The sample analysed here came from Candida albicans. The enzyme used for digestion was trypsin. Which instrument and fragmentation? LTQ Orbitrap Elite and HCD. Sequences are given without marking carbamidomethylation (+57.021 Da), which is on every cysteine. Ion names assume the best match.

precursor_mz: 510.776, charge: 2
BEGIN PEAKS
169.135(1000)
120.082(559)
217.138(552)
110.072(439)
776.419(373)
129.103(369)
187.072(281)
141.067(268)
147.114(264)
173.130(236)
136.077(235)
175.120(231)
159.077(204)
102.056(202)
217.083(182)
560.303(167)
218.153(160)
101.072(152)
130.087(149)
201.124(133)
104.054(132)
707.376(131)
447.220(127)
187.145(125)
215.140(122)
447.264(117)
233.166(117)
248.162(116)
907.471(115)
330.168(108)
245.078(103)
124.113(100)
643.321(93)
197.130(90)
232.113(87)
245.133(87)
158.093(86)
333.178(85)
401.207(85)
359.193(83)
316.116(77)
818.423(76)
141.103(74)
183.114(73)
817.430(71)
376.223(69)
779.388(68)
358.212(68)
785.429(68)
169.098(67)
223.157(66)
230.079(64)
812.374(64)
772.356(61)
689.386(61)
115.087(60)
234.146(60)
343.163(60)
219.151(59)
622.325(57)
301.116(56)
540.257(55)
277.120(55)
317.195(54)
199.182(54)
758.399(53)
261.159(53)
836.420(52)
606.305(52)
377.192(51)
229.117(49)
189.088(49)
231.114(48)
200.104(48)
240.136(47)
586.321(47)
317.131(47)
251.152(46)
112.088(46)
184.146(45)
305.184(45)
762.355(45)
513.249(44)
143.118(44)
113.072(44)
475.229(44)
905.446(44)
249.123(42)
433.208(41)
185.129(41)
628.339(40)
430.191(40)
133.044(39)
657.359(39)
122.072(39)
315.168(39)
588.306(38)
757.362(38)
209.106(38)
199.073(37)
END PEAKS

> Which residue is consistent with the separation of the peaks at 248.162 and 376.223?
gap=128.061; residue=glutamine (Q); residue mass=128.059

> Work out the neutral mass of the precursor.
It comes to 1019.537 Da, via (m/z − 1.00728) × 2.

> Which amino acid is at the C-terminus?
K (lysine).

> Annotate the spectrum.
147.114 = y1+ +K | 248.162 = y2+ +T | 376.223 = y3+ +Q | 447.264 = y4+ +A | 689.386 = y6+ +EI | 776.419 = y7+ +S | 245.133 = b2+ +LM | 129.103 = y1-H2O+ | 130.087 = y1-NH3+ | 358.212 = y3-H2O+ | 359.193 = y3-NH3+ | 217.138 = a2+ | 101.072 = immonium Q | 102.056 = immonium E | 104.054 = immonium M

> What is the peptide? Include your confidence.
LMSEIAQTK (99%)

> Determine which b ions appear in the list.
b2.